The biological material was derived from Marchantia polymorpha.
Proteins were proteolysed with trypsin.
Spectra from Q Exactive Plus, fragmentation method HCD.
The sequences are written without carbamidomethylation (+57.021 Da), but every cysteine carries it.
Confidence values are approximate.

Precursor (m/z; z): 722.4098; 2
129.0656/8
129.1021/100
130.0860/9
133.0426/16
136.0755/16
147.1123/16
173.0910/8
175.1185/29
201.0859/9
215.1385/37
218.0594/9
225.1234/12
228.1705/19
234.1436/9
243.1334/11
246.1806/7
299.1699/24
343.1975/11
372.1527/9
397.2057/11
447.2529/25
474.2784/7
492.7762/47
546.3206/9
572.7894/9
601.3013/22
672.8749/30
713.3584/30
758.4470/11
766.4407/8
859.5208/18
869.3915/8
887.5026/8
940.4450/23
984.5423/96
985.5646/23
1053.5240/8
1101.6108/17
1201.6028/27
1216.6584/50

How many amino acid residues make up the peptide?
14 residues long.

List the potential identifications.
VKDGGQSILVSNVK [99%]

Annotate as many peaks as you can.
129.10	y1-H2O
130.09	y1-NH3
147.11	y1
228.17	b2
246.18	y2
343.20	b3
447.25	y4
546.32	y5
672.87	y13²⁺
859.52	y8
1101.61	y11
1216.66	y12

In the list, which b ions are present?
b2 and b3.

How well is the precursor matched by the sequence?
m/z calculated: 722.4119. Resulting error: -2.9 ppm.

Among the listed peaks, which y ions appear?
y1, y2, y4, y5, y8, y11, y12 and y13.